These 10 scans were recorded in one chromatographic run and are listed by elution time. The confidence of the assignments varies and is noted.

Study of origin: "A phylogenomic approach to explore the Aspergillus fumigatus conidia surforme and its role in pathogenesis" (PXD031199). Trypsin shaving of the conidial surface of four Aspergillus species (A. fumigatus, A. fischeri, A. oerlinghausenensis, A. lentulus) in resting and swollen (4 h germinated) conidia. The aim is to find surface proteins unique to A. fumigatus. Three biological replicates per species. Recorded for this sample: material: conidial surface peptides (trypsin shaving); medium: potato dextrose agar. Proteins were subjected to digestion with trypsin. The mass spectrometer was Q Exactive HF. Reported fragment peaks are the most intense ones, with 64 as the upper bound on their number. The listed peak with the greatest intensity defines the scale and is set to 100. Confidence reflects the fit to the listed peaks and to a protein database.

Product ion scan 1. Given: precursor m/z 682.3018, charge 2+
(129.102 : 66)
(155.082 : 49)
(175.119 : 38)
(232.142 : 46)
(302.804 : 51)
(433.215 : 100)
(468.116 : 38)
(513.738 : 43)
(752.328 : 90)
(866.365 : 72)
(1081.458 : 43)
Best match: GAPGSQNGFDNSGR
ID confidence: strong
Runners-up: none
Modifications: none; Monoisotopic mass: 1362.5913 Da; Measured neutral mass: 1362.589 Da
What each peak is:
| m/z | ion |
|---|---|
| 175.12 | y1 |
| 232.14 | y2 |
| 433.22 | y4 |
| 752.33 | y7 |
| 866.37 | y8 |
| 1081.46 | y10 |
| 155.08 | int. PG |

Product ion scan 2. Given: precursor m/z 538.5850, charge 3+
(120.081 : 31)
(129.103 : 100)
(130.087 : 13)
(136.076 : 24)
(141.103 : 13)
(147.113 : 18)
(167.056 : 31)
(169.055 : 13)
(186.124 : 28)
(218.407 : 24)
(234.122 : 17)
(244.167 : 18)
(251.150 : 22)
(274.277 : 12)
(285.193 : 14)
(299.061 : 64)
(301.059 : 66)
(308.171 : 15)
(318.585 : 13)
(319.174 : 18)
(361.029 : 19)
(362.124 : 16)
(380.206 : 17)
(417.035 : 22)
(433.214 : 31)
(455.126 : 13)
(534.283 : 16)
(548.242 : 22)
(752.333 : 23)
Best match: LHGAPGSQNGFDNSGR
ID confidence: strong
Runners-up: none
Modifications: none; Monoisotopic mass: 1612.7342 Da; Measured neutral mass: 1612.733 Da
What each peak is:
| m/z | ion |
|---|---|
| 319.17 | y3 |
| 433.21 | y4 |
| 548.24 | y5 |
| 752.33 | y7 |
| 251.15 | b2 |
| 308.17 | b3 |
| 120.08 | imm. F |

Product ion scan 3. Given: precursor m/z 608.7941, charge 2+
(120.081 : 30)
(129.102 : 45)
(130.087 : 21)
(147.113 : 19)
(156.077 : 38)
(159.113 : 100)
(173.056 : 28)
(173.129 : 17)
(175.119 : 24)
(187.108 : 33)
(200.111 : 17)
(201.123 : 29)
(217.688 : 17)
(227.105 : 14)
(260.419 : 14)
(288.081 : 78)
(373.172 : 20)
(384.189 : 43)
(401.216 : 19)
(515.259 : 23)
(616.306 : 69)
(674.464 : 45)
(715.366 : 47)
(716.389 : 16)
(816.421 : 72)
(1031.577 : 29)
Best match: GDDLTVTNPER
ID confidence: very strong
Runners-up: none
Modifications: none; Monoisotopic mass: 1215.5731 Da; Measured neutral mass: 1215.574 Da
What each peak is:
| m/z | ion |
|---|---|
| 175.12 | y1 |
| 401.22 | y3 |
| 515.26 | y4 |
| 616.31 | y5 |
| 715.37 | y6 |
| 816.42 | y7 |
| 173.06 | b2 |
| 288.08 | b3 |
| 384.19 | y3-NH3 |
| 173.13 | int. TV-CO |
| 201.12 | int. TV |
| 227.11 | int. PE |

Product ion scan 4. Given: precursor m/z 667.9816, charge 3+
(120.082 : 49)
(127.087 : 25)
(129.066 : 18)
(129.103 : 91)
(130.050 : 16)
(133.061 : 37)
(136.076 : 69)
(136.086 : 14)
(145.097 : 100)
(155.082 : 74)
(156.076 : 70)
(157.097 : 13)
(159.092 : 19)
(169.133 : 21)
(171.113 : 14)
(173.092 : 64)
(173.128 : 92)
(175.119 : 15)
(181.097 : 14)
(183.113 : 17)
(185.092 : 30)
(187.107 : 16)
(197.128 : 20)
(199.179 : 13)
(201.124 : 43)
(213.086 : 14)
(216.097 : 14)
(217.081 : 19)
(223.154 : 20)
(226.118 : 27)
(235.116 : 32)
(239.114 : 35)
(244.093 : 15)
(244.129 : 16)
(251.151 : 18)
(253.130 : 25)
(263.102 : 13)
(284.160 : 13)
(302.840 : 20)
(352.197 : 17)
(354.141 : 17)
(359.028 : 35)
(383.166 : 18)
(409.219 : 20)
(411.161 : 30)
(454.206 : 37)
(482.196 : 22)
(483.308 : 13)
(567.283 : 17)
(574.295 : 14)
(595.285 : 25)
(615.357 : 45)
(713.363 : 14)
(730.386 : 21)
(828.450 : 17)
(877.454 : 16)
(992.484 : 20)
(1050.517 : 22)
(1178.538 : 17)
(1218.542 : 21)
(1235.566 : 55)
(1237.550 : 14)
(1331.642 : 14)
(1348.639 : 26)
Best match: ATAGDTHLGGEDFDNRLVN
ID confidence: very strong
Runners-up: none
Modifications: none; Monoisotopic mass: 2000.9188 Da; Measured neutral mass: 2000.923 Da
What each peak is:
| m/z | ion |
|---|---|
| 133.06 | y1 |
| 615.36 | y5 |
| 730.39 | y6 |
| 877.45 | y7 |
| 992.48 | y8 |
| 1178.54 | y10 |
| 1235.57 | y11 |
| 1348.64 | y12 |
| 173.09 | b2 |
| 244.13 | b3 |
| 713.36 | y6-NH3 |
| 1218.54 | y11-NH3 |
| 155.08 | b2-H2O |
| 226.12 | b3-H2O |
| 145.10 | a2 |
| 244.09 | int. AGD |
| 352.20 | int. THL |
| 354.14 | int. DTH |
| 409.22 | int. THLG |
| 411.16 | int. GDTH |
| 120.08 | imm. F |

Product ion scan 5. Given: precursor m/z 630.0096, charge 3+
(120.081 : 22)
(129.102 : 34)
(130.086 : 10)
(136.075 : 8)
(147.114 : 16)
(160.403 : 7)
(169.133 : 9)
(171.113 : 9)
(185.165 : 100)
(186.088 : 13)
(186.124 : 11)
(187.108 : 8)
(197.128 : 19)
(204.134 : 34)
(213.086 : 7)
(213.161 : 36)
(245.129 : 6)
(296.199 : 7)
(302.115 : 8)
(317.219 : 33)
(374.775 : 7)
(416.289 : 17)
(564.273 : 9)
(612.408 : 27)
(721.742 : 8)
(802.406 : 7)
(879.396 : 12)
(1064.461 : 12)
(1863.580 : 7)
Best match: LVANPSHLEAEDPVVLGK
ID confidence: strong
Runners-up: none
Modifications: none; Monoisotopic mass: 1887.0102 Da; Measured neutral mass: 1887.007 Da
What each peak is:
| m/z | ion |
|---|---|
| 147.11 | y1 |
| 204.13 | y2 |
| 317.22 | y3 |
| 416.29 | y4 |
| 612.41 | y6 |
| 213.16 | b2 |
| 129.10 | y1-H2O |
| 130.09 | y1-NH3 |
| 186.12 | y2-H2O |
| 187.11 | y2-NH3 |
| 185.17 | a2 |
| 169.13 | int. PV-CO |
| 171.11 | int. VA |
| 186.09 | int. AN |
| 197.13 | int. PV |
| 213.09 | int. DP |
| 296.20 | int. PVV |

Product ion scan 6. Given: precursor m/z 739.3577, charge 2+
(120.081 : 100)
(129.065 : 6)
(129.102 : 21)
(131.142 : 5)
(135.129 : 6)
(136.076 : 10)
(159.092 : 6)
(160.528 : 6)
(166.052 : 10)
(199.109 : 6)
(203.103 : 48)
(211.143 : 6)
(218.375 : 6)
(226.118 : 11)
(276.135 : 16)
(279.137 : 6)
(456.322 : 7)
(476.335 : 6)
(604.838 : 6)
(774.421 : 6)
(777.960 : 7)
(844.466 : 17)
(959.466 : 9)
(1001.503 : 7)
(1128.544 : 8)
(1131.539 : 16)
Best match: AGFAGDDAPRAVFPS
ID confidence: strong
Runners-up: none
Modifications: none; Monoisotopic mass: 1476.6997 Da; Measured neutral mass: 1476.701 Da
What each peak is:
| m/z | ion |
|---|---|
| 203.10 | y2 |
| 844.47 | y8 |
| 1131.54 | y11 |
| 129.07 | b2 |
| 276.14 | b3 |
| 1128.54 | b12 |
| 120.08 | imm. F |

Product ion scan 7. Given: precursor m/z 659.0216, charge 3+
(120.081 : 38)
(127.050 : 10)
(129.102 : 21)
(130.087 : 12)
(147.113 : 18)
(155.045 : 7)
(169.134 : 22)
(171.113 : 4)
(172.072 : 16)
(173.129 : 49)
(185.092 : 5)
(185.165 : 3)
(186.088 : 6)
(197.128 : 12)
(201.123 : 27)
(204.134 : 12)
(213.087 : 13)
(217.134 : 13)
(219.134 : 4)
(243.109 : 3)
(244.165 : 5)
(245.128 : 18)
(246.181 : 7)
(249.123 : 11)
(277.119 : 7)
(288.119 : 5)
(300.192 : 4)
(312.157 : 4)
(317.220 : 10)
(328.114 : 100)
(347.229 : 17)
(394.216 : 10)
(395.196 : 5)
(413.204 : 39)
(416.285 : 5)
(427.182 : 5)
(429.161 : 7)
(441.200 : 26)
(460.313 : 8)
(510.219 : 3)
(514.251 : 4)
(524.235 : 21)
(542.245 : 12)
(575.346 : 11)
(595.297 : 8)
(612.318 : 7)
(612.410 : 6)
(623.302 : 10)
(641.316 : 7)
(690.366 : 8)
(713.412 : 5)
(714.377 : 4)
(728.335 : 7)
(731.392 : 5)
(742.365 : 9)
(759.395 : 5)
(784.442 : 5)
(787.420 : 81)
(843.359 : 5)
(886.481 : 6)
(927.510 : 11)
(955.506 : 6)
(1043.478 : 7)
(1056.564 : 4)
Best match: SLVANPSHLEAEDPVVLGK
ID confidence: very strong
Runners-up: none
Modifications: none; Monoisotopic mass: 1974.0422 Da; Measured neutral mass: 1974.043 Da
What each peak is:
| m/z | ion |
|---|---|
| 147.11 | y1 |
| 204.13 | y2 |
| 317.22 | y3 |
| 416.29 | y4 |
| 612.41 | y6 |
| 927.51 | y9 |
| 1056.56 | y10 |
| 201.12 | b2 |
| 300.19 | b3 |
| 886.48 | b17^2+ |
| 129.10 | y1-H2O |
| 130.09 | y1-NH3 |
| 395.20 | b8-NH3^2+ |
| 173.13 | a2 |

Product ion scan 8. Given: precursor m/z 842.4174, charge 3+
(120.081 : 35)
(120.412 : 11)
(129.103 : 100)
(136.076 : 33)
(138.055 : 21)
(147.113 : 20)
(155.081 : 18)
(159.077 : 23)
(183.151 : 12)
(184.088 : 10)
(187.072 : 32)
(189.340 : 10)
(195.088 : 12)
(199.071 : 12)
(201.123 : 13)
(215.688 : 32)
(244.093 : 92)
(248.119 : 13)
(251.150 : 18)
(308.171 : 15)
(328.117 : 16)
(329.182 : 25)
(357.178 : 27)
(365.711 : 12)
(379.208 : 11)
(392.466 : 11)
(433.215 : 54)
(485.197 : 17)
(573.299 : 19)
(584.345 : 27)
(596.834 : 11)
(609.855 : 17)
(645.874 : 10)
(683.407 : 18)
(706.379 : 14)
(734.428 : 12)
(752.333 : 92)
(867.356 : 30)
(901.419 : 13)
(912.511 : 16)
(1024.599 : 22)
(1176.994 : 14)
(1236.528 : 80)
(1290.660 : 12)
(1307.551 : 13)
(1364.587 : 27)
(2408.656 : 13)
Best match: DAGLKVVIDLHGAPGSQN[Deamidated]GFDNSGR
ID confidence: very strong
Runners-up: none
Modifications: deamidation on N18; Monoisotopic mass: 2524.2306 Da; Measured neutral mass: 2524.230 Da
What each peak is:
| m/z | ion |
|---|---|
| 433.22 | y4 |
| 752.33 | y7 |
| 867.36 | y8 |
| 1236.53 | y12 |
| 1307.55 | y13 |
| 1364.59 | y14 |
| 187.07 | b2 |
| 244.09 | b3 |
| 357.18 | b4 |
| 584.35 | b6 |
| 683.41 | b7 |
| 1024.60 | b10 |
| 609.86 | b12^2+ |
| 159.08 | a2 |
| 329.18 | a4 |
| 155.08 | int. PG |
| 195.09 | int. HG |
| 251.15 | int. LH |
| 308.17 | int. LHG |
| 379.21 | int. LHGA |
| 485.20 | int. PGSQN[Deamidated] |
| 120.08 | imm. F |

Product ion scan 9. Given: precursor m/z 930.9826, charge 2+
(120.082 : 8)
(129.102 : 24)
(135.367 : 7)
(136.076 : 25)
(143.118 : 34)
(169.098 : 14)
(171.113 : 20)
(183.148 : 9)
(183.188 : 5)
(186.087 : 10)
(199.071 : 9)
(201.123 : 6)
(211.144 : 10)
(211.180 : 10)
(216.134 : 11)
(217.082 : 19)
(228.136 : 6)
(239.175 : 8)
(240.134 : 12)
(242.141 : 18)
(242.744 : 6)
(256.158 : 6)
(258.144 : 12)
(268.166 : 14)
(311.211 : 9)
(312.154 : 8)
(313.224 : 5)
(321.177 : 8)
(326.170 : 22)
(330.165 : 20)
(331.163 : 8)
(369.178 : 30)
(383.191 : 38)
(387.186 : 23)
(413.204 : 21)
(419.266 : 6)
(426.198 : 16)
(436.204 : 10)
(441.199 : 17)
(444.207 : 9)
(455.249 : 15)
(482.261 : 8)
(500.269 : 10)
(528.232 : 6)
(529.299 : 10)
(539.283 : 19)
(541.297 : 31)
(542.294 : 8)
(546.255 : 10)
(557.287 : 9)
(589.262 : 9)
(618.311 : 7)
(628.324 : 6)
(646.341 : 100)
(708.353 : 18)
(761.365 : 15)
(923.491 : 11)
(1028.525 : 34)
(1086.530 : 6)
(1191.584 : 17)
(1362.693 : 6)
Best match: GISELGIYPAVDPLDSKS
ID confidence: very strong
Runners-up: none
Modifications: none; Monoisotopic mass: 1859.9517 Da; Measured neutral mass: 1859.951 Da
What each peak is:
| m/z | ion |
|---|---|
| 321.18 | y3 |
| 436.20 | y4 |
| 646.34 | y6 |
| 761.37 | y7 |
| 1028.53 | y10 |
| 1191.58 | y11 |
| 171.11 | b2 |
| 258.14 | b3 |
| 387.19 | b4 |
| 500.27 | b5 |
| 557.29 | b6 |
| 216.13 | y2-H2O |
| 628.32 | y6-H2O |
| 240.13 | b3-H2O |
| 369.18 | b4-H2O |
| 482.26 | b5-H2O |
| 539.28 | b6-H2O |
| 143.12 | a2 |
| 529.30 | a6 |
| 169.10 | int. PA |
| 183.15 | int. PL-CO |
| 199.07 | int. SE-H2O |
| 201.12 | int. IS |
| 211.14 | int. PL |
| 217.08 | int. SE |
| 268.17 | int. PAV |
| 312.15 | int. VDP |
| 326.17 | int. DPL |
| 330.17 | int. ISE |
| 331.16 | int. DSK |
| 383.19 | int. PAVD |
| 413.20 | int. PLDS |
| 441.20 | int. DPLD |
| 541.30 | int. PLDSK |
| 136.08 | imm. Y |

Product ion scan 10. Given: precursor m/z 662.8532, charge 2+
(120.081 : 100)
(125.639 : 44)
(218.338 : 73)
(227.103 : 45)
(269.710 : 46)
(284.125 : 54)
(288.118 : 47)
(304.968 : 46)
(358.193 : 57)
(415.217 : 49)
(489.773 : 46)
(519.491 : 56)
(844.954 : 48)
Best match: TGEIVDVPVGPEL
ID confidence: moderate
Runners-up: none
Measured neutral mass: 1323.692 Da
What each peak is:
| m/z | ion |
|---|---|
| 358.19 | y3 |
| 415.22 | y4 |
| 288.12 | b3 |
| 284.13 | int. GPE |